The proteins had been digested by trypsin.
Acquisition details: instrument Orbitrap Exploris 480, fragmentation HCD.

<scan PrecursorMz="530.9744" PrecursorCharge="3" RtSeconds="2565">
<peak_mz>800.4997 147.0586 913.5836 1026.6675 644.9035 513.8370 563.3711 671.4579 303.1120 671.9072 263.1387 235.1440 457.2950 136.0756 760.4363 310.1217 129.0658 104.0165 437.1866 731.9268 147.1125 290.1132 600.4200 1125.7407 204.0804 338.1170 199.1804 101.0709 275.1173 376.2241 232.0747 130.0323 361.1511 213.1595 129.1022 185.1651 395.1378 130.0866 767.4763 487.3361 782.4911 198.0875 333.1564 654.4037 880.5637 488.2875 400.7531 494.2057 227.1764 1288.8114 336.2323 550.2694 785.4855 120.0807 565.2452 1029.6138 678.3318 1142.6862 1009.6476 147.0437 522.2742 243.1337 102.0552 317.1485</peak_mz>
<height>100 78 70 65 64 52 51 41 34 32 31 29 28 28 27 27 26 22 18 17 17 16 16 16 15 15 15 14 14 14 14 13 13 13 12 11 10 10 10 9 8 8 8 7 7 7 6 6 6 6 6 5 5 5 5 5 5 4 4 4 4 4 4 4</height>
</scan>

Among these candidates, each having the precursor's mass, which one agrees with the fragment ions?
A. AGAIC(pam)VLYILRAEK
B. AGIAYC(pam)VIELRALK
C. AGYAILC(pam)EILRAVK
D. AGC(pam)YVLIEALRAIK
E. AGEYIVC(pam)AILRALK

Option D, AGC(pam)YVLIEALRAIK. Totals of matched b and y ions: 4 for A, 6 for B, 4 for C, 21 for D and 6 for E.

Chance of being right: 0.90
Peak annotations: {"y_1": 147.11, "y_4": 487.34, "y_5": 600.42, "y_6": 671.46, "y_6++": 336.23, "y_7": 800.50, "y_7++": 400.75, "y_8": 913.58, "y_8++": 457.30, "y_9": 1026.67, "y_9++": 513.84, "y_10": 1125.74, "y_10++": 563.37, "y_11": 1288.81, "y_11++": 644.90, "y_12++": 731.93, "y_12+++": 488.29, "y_13++": 760.44, "b_2": 129.07, "b_3": 303.11, "b_5": 565.25, "b_6": 678.33, "y_1-H2O": 129.10, "y_1-NH3": 130.09, "y_7-H2O": 782.49, "y_9-NH3": 1009.65, "a_2": 101.07, "a_3": 275.12, "int(VL-CO)": 185.17, "int(LI-CO)": 199.18, "int(GC(pam)-CO)": 204.08, "int(VL)": 213.16, "int(LI)": 227.18, "int(GC(pam))": 232.07, "int(YV-CO)": 235.14, "int(IE)": 243.13, "int(YV)": 263.14, "int(C(pam)Y-CO)": 310.12, "int(C(pam)Y)": 338.12, "int(YVL)": 376.22, "int(GC(pam)Y)": 395.14, "int(C(pam)YV)": 437.19, "int(GC(pam)YV)": 494.21, "int(C(pam)YVL)": 550.27, "imm. E": 102.06, "imm. Y": 136.08}